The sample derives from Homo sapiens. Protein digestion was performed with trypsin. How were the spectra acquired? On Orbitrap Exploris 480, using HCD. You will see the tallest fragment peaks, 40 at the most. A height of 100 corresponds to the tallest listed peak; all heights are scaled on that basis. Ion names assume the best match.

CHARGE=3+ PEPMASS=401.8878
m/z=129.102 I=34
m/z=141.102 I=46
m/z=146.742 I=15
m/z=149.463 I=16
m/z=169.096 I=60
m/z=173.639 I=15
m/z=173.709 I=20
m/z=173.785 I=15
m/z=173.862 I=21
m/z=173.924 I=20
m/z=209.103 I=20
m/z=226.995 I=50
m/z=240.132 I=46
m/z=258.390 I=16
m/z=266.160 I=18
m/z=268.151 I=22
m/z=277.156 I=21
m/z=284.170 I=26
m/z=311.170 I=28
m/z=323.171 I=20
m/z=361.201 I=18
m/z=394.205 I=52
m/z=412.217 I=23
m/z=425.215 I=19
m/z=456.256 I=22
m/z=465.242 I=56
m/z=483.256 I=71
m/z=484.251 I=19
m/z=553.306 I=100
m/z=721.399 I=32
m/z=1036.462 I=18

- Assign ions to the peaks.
  284.170 = y2 | 456.256 = y4 | 553.306 = y5 | 277.156 = y5++ | 721.399 = y7 | 361.201 = y7++ | 169.096 = b2 | 240.132 = b3 | 311.170 = b4 | 412.217 = b5 | 483.256 = b6 | 129.102 = y1-H2O | 266.160 = y2-H2O | 268.151 = y5-H2O++ | 394.205 = b5-H2O | 465.242 = b6-H2O | 141.102 = a2 | 209.103 = internal-AH

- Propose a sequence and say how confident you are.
  PAAATAPAPTAHK (near certain)

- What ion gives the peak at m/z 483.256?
  m/z 483.256 is assigned as b6, that is, the first 6 residues (PAAATA), charge 1+.

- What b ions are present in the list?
  b2, b3, b4, b5 and b6.

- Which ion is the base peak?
  m/z: 553.306 | Ion: y5 | Description: the last 5 residues (PTAHK), charge 1+

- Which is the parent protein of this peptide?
  Histone H1.10 (H1-10, Q92522), residues 131 to 143.